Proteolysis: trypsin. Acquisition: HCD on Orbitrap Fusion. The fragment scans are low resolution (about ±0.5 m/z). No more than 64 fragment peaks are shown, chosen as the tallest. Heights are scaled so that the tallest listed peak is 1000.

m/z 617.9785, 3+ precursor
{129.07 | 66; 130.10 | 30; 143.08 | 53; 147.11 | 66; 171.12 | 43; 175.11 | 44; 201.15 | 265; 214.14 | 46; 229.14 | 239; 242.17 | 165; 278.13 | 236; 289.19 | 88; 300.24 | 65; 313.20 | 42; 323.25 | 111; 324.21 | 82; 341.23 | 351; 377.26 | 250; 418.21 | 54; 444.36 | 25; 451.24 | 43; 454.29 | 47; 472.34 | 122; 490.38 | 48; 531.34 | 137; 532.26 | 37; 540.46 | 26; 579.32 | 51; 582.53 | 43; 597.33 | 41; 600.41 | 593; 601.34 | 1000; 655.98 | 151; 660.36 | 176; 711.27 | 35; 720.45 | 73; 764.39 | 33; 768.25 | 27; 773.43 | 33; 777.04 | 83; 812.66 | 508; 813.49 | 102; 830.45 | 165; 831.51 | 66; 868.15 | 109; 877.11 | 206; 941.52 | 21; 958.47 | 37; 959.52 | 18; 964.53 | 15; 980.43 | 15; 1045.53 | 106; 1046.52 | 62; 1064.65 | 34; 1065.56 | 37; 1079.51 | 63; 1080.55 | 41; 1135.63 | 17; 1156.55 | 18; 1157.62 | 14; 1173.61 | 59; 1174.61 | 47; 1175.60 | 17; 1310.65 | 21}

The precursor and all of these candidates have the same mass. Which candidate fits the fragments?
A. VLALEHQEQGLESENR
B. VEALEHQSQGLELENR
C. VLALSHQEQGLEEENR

(B)
The b and y ion matches total 5 for A, 20 for B and 5 for C.

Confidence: 0.99
Peak annotations:
  175.11 y1
  289.19 y2
  418.21 y3
  531.34 y4
  660.36 y5
  773.43 y6
  830.45 y7
  958.47 y8
  1045.53 y9
  1173.61 y10
  1310.65 y11
  655.98 y11^2+
  720.45 y12^2+
  777.04 y13^2+
  812.66 y14^2+
  877.11 y15^2+
  229.14 b2
  300.24 b3
  1079.51 b10
  540.46 b10^2+
  941.52 y8-NH3
  868.15 y15-H2O^2+
  201.15 a2
  532.26 y4 isotope
  831.51 y7 isotope
  959.52 y8 isotope
  1046.52 y9 isotope
  1080.55 b10 isotope